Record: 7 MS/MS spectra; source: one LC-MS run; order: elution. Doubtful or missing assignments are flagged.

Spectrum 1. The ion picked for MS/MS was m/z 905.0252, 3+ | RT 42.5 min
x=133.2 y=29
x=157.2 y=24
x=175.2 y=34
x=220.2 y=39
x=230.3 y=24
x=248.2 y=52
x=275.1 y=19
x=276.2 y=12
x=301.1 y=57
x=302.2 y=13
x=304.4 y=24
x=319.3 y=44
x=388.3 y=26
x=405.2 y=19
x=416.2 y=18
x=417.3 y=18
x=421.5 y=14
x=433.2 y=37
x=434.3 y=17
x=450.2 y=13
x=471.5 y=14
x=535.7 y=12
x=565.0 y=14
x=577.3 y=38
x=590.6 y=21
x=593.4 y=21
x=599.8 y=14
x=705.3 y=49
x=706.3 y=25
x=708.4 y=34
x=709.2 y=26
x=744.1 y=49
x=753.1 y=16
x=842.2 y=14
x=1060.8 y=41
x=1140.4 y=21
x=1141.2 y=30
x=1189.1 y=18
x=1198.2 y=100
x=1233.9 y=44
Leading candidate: C[+57.0215]SANC[+57.0215]C[+57.0215]EDTQASMQQ[+0.9840]VHQC[+57.0215]IER (0.40) / C[+57.0215]SANC[+57.0215]C[+57.0215]EDTQASMQQVHQC[+57.0215]IER isolated at M+1 (0.25) / C[+57.0215]SANC[+57.0215]C[+57.0215]EDTQASMQ[+0.9840]QVHQC[+57.0215]IER (0.20) / C[+57.0215]SANC[+57.0215]C[+57.0215]EDTQ[+0.9840]ASMQQVHQC[+57.0215]IER (0.10)
Explained peaks under the best match: [(133.2, "a1"), (157.2, "y1-H2O"), (175.2, "y1"), (220.2, "a2"), (248.2, "b2"), (301.1, "b3-H2O"), (304.4, "y2"), (319.3, "b3"), (405.2, "a4"), (416.2, "b4-NH3"), (433.2, "b4"), (471.5, "y7++"), (535.7, "y8++"), (577.3, "y4"), (593.4, "b5"), (599.8, "y9++"), (705.3, "y5"), (706.3, "y5 M+1"), (744.1, "y12++"), (753.1, "b6"), (1141.2, "y18++"), (1189.1, "y19-H2O++"), (1198.2, "y19++"), (1233.9, "y20++")]

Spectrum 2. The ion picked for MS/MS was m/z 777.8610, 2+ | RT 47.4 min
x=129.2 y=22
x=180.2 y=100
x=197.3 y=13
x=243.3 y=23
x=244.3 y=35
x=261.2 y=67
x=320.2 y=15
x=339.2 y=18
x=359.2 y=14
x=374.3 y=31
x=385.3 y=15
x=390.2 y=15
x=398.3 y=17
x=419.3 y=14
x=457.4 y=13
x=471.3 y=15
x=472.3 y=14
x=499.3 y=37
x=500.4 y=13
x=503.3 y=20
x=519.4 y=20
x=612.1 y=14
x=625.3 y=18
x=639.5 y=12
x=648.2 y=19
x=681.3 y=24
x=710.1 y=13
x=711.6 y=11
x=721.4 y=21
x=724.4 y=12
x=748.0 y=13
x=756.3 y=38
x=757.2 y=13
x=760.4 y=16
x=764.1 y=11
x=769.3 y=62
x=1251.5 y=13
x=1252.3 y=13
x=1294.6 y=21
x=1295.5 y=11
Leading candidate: LM[+15.9949]IEMDGTENK[+43.0058]SK (0.70) / LM[+15.9949]IEMDGTENKSK[+43.0058] (0.20)
Explained peaks under the best match: [(129.2, "y1-H2O"), (243.3, "b2-H2O"), (261.2, "b2"), (374.3, "b3"), (503.3, "b4"), (519.4, "y4"), (648.2, "y5 or y11++"), (721.4, "y12++ or a6"), (769.3, "precursor-H2O++"), (1294.6, "y11"), (1295.5, "y11 M+1")]

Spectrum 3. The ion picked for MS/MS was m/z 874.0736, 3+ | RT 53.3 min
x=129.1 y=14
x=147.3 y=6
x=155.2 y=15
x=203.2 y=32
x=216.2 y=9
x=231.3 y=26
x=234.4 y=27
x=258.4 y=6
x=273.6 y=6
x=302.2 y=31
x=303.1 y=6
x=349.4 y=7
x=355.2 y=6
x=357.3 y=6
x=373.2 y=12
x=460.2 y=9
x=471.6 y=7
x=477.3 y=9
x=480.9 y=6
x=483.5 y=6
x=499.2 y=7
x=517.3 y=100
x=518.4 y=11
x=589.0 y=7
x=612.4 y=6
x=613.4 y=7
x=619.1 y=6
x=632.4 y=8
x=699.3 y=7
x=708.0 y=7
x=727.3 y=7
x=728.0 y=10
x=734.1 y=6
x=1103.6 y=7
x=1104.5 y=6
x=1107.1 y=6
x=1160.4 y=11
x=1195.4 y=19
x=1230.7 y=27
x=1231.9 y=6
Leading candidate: VMALGDLSKPSEDAVEEN[+0.9840]EQQDSK (0.45) / VMALGDLSKPSEDAVEENEQQDSK isolated at M+1 (0.25) / VMALGDLSKPSEDAVEENEQ[+0.9840]QDSK (0.10)
Explained peaks under the best match: [(129.1, "y1-H2O"), (147.3, "y1"), (203.2, "a2"), (216.2, "y2-H2O"), (231.3, "b2"), (234.4, "y2"), (302.2, "b3"), (349.4, "y3"), (477.3, "y4"), (612.4, "y16+++"), (708.0, "b14++"), (1103.6, "y20++"), (1160.4, "y21++")]

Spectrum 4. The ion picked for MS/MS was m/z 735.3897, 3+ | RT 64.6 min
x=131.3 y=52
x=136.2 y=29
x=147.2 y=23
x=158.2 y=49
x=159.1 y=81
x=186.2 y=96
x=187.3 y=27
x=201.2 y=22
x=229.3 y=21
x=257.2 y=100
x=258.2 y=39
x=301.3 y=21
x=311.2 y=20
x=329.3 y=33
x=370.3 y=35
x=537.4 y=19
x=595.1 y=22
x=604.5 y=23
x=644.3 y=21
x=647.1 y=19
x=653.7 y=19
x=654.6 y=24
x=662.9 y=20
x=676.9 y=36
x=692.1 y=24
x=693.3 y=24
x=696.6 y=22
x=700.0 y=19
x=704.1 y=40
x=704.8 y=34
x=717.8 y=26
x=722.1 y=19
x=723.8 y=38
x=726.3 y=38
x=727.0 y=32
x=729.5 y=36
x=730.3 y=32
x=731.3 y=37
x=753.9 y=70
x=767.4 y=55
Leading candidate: NAALNTIVTVYNVHGDQVFK isolated at M+1 (0.60) / NAALNTIVTVYN[+0.9840]VHGDQVFK (0.10)
Explained peaks under the best match: [(136.2, "Imm-Y"), (147.2, "y1"), (158.2, "a2"), (186.2, "b2"), (229.3, "a3"), (257.2, "b3"), (370.3, "b4"), (595.1, "y10-H2O++"), (653.7, "y11++"), (704.1, "y12++"), (729.5, "precursor-H2O+++")]

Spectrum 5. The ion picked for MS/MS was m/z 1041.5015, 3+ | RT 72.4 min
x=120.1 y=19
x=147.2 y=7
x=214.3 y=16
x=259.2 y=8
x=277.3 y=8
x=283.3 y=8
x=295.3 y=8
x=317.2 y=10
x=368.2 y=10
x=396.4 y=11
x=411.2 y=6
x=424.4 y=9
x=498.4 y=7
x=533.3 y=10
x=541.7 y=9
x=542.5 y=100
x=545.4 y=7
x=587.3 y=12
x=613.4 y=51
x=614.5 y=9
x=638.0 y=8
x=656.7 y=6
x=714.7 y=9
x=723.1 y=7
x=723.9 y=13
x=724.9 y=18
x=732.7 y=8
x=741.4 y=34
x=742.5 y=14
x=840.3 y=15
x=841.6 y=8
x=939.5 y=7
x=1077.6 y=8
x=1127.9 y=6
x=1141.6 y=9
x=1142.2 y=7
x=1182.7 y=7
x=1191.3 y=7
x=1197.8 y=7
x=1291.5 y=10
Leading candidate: FM[+15.9949]EYPHFPPLSTFGGAEEEVVQAPQGIK isolated at M+1 (0.90)
Calculated monoisotopic mass: 3120.4903 Da
Bonds covered: 15 of 27
Explained peaks: [(120.1, "Imm-F"), (147.2, "y1"), (277.3, "b2-H2O"), (295.3, "b2"), (317.2, "y3"), (396.4, "a3"), (411.2, "b6++"), (424.4, "b3"), (533.3, "b8++"), (542.5, "y5"), (587.3, "b4"), (613.4, "y6"), (614.5, "y6 M+1"), (732.7, "b12++"), (741.4, "y7"), (742.5, "y7 M+1"), (840.3, "y8 or y24-NH3+++"), (939.5, "y9"), (1077.6, "y21++"), (1141.6, "b20++"), (1191.3, "b21++"), (1197.8, "y11")]

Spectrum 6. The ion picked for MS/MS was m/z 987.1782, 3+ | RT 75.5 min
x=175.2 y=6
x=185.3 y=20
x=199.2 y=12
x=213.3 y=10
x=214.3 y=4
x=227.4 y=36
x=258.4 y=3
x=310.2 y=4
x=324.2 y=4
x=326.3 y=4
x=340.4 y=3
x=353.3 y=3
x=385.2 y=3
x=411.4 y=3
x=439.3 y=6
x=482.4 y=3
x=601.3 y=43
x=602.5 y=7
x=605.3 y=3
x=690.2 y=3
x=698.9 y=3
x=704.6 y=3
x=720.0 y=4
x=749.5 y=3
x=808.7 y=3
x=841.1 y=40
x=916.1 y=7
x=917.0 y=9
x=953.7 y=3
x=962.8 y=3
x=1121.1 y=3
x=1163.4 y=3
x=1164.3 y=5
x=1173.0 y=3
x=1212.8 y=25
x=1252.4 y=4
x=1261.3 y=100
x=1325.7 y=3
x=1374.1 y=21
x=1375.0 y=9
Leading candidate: unidentified

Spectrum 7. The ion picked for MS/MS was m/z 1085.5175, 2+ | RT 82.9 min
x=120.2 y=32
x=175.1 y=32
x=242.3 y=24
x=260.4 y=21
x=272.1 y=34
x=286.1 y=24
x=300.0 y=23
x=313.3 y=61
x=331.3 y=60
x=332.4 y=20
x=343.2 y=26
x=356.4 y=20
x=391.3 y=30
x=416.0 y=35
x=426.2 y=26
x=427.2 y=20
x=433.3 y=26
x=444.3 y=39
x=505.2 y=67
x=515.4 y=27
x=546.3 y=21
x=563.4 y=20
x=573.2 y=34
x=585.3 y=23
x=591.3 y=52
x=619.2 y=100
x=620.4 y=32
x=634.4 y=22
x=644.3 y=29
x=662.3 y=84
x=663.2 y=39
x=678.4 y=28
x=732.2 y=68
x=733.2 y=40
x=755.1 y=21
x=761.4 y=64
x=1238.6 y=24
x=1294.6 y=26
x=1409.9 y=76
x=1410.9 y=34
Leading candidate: GDSALFAVN[+0.9840]GFNMLINGGSER (0.70) / GDSALFAVNGFNMLIN[+0.9840]GGSER (0.15) / GDSALFAVNGFN[+0.9840]MLINGGSER (0.10)
Explained peaks under the best match: [(120.2, "Imm-F"), (175.1, "y1"), (286.1, "y2-H2O"), (331.3, "b4"), (391.3, "y3"), (426.2, "b5-H2O"), (444.3, "b5"), (505.2, "y5"), (563.4, "a6"), (573.2, "b6-H2O"), (591.3, "b6"), (619.2, "y6"), (620.4, "y6 M+1"), (634.4, "a7"), (644.3, "b7-H2O"), (662.3, "b7"), (663.2, "b7 M+1"), (732.2, "y7"), (733.2, "y7 M+1"), (755.1, "y14++"), (761.4, "b8"), (1294.6, "y12")]

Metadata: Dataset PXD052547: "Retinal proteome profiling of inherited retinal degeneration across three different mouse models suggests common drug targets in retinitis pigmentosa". Sample origin: Mus musculus. Conditions of this sample: material: retina; genotype: RhoP23H/WT heterozygous; health: retinitis pigmentosa model (autosomal dominant). Cleavage enzyme: trypsin. Acquired on Orbitrap Fusion Lumos with HCD. Low-resolution MS/MS; allow 0.5 m/z on fragment masses.